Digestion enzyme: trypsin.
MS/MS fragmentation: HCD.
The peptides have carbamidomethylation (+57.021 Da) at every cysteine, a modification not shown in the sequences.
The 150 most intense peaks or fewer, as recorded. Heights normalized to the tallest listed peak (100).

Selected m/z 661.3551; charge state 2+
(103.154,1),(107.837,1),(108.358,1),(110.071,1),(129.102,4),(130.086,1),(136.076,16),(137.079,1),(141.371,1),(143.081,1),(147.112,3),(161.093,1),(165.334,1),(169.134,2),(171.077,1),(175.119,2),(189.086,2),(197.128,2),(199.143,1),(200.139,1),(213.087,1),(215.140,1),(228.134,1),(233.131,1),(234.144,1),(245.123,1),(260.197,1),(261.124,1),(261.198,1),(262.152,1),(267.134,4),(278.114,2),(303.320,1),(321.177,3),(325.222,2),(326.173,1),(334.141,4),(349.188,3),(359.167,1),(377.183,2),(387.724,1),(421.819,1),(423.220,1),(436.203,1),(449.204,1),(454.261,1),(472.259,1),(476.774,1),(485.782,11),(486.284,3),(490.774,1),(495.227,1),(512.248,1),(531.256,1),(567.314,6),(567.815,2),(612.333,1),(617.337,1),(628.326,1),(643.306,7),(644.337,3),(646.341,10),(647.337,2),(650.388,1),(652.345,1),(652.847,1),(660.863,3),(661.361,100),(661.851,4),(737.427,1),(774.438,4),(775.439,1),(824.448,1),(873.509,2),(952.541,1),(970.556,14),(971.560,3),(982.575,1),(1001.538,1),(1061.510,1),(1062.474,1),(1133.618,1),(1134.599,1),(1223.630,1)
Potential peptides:
* STYPVKPLDSSK - 99%
Molecular formula: C59H96N14O20 | Theoretical neutral mass: 1320.6925 Da | Mass error: +2.4 ppm | Intensity explained: 42% | Bonds covered: 9 of 11 | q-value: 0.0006 | Specificity: one end was not made by the enzyme
Peak labels: 136.076 Y immonium | 970.556 y9 | 485.782 y9^2 | 646.341 y6 | 567.314 y10^2 | 774.438 y7 | 129.102 y1-H2O | 334.141 b3-H2O | 971.560 y9 isotope | 486.284 y9^2 isotope | 321.177 y3 | 147.112 y1 | 189.086 b2 | 197.128 int(PV) | 325.222 int(PVK) | 169.134 int(PV-CO) | 873.509 y8 | 567.815 y10^2 isotope | 1133.618 y10 | 650.388 int(PVKPLD) | 952.541 y9-H2O | 652.345 precursor-H2O^2 | 161.093 a2 | 130.086 y1-NH3 | 234.144 y2 | 436.203 y4 | 775.439 y7 isotope | 137.079 Y immonium isotope | 1001.538 b9 | 171.077 b2-H2O | 261.124 int(YP) | 628.326 y6-H2O | 476.774 y9-H2O^2 | 449.204 b4 | 326.173 int(PLD) | 652.847 precursor-H2O^2 isotope | 387.724 y7^2 | 233.131 int(YP-CO)